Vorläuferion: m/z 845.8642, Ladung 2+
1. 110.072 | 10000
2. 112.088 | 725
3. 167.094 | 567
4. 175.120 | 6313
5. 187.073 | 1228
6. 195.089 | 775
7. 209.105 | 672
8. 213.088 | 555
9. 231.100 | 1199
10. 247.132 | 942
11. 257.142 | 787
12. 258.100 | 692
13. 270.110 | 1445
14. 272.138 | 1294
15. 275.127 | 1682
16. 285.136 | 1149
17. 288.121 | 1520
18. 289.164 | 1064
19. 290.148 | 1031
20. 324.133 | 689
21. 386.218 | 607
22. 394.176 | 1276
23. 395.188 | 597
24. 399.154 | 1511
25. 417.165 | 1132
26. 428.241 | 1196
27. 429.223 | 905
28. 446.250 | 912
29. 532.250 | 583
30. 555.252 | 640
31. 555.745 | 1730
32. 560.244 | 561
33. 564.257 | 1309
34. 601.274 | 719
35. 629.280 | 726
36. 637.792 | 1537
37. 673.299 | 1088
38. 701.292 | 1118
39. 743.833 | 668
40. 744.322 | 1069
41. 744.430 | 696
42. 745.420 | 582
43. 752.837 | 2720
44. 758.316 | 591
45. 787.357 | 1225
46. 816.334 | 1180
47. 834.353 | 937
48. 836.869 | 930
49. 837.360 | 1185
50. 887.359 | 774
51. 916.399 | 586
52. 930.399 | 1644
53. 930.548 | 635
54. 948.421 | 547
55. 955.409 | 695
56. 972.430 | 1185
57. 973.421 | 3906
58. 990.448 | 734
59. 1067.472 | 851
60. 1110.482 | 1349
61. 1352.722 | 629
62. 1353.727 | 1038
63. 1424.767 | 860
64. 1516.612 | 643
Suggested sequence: ADTEFHGEWGDRDR 99%
Modifications: none | Molecular formula: C71H99N23O26 | Calculated monoisotopic mass: 1689.7132 Da | Share of listed intensity explained: 76% | Bonds covered: 10 of 13 | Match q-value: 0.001 | Precursor neutral mass: 1689.714 Da
Fragment ions:
H immonium	110.072
R-NH3 immonium	112.088
internal HG-CO	167.094
y1	175.120
b2	187.073
internal HG	195.089
internal TE-H2O	213.088
internal TE	231.100
internal FH-CO	257.142
b3-H2O	270.110
y2-H2O	272.138
internal FH	285.136
b3	288.121
y2	290.148
internal HGE	324.133
b4-H2O	399.154
b4	417.165
y3-H2O	428.241
y3-NH3	429.223
y3	446.250
y9-H2O(2+)	555.252
y9-NH3(2+)	555.745
y9(2+)	564.257
y5-NH3	601.274
y10-NH3(2+)	629.280
y10(2+)	637.792
a6	673.299
b6	701.292
y12-H2O(2+)	743.833
y12-NH3(2+)	744.322
y12(2+)	752.837
b7	758.316
y6-NH3	787.357
precursor-H2O(2+)	836.869
precursor-NH3(2+)	837.360
b8	887.359
y7-NH3	916.399
y8-H2O	972.430
y8-NH3	973.421
y8	990.448
y9-NH3	1110.482
b13	1516.612

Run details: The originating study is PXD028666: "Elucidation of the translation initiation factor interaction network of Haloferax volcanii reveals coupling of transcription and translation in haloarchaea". The sample was prepared from Haloferax volcanii. Sample conditions: material: cytoplasmic extract, nickel affinity eluate; extract: His6-tag co-affinity isolation, tryptic digest. Protease used: trypsin. The instrument was LTQ Orbitrap Velos, and the fragmentation method was HCD.